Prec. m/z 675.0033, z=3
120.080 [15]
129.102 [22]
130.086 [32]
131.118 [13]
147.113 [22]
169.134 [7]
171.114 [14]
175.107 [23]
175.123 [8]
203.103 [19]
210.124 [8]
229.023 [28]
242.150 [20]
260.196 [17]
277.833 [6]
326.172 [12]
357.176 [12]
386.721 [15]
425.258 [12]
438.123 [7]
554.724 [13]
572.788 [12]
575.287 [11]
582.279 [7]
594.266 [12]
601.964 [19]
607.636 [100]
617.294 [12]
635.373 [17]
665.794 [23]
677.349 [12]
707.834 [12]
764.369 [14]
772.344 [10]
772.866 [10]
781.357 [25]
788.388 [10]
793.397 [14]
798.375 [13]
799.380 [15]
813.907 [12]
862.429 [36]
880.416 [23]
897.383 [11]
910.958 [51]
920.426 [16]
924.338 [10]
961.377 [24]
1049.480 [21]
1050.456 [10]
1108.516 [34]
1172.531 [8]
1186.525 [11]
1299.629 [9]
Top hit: TTPPVEVLHENESGGSEIK
Confidence in the match: near certain
Chemical formula: C86H139N23O33
Calculated mass: 2021.9906 Da
Precursor error: -1.2 ppm
Bonds covered: 11 of 18
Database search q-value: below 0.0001
Protein: Reticulon-3 (RTN3, O95197)
Position in protein: 686-704
Precursor neutral mass: 2021.988 Da
Residues the ladder does not order: E6-V7, N11-E12, S13-E17
Ions assigned: 129.102 (y1-H2O), 130.086 (y1-NH3), 147.113 (y1), 175.107 (a2), 203.103 (b2), 260.196 (y2), 326.172 (int. PVE), 575.287 (y16^3), 607.636 (y17^3), 635.373 (int. PPVEVL), 677.349 (y7), 764.369 (y14^2), 788.388 (y8-H2O), 813.907 (y15^2), 862.429 (y16^2), 910.958 (y17^2), 920.426 (y9), 1049.480 (y10), 1186.525 (y11), 1299.629 (y12)

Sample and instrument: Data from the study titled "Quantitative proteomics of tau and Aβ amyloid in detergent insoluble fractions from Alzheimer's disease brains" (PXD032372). In terms of species, the sample is from Homo sapiens. Sample conditions: material: frontal cortex; clinical group: Alzheimer's disease. Proteolytic enzyme: trypsin. Mass spectrometer: Orbitrap Eclipse. Fragmentation method: HCD.